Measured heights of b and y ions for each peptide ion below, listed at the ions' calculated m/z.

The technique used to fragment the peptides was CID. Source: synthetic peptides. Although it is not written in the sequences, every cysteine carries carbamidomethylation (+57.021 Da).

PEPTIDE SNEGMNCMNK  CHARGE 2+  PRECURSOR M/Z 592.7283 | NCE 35
{202.082, 21} <b(2)>; {261.156, 14} <y(2)>; {331.125, 24} <b(3)>;
{333.639, 2} <y(5)^2>; {388.146, 5} <b(4)>; {392.196, 10} <y(3)>;
{427.669, 3} <y(7)^2>; {492.191, 26} <y(8)^2>; {519.187, 22} <b(5)>;
{549.212, 12} <y(9)^2>; {552.227, 38} <y(4)>; {633.230, 7} <b(6)>;
{666.270, 64} <y(5)>; {793.260, 3} <b(7)>; {797.310, 22} <y(6)>;
{854.332, 100} <y(7)>; {924.301, 5} <b(8)>; {983.374, 48} <y(8)>;
{1038.344, 12} <b(9)>

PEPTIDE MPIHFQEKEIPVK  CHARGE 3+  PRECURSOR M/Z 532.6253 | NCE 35
{342.185, 4} <b(3)>; {343.234, 5} <y(3)>; {357.231, 2} <y(6)^2>;
{421.753, 1} <y(7)^2>; {456.318, 10} <y(4)>; {479.243, 2} <b(4)>;
{485.782, 1} <y(8)^2>; {506.258, 3} <b(8)^2>; {559.316, 8} <y(9)^2>;
{570.779, 1} <b(9)^2>; {585.361, 3} <y(5)>; {627.846, 33} <y(10)^2>;
{675.847, 2} <b(11)^2>; {684.388, 23} <y(11)^2>; {713.456, 2} <y(6)>;
{725.382, 13} <b(12)^2>; {732.914, 100} <y(12)^2>; {754.370, 1} <b(6)>;
{883.413, 2} <b(7)>

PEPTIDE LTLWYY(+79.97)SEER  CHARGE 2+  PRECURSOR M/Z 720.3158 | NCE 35
{215.139, 2} <b(2)>; {304.162, 11} <y(2)>; {328.223, 51} <b(3)>;
{433.204, 16} <y(3)>; {463.668, 1} <y(6)^2>; {514.302, 11} <b(4)>;
{520.236, 16} <y(4)>; {556.708, 18} <y(7)^2>; {613.250, 100} <y(8)^2>;
{663.774, 18} <y(9)^2>; {677.366, 22} <b(5)>; {763.266, 3} <y(5)>;
{920.395, 6} <b(6)>; {926.329, 59} <y(6)>; {1007.427, 7} <b(7)>;
{1112.408, 44} <y(7)>; {1136.470, 5} <b(8)>; {1225.493, 11} <y(8)>;
{1265.513, 8} <b(9)>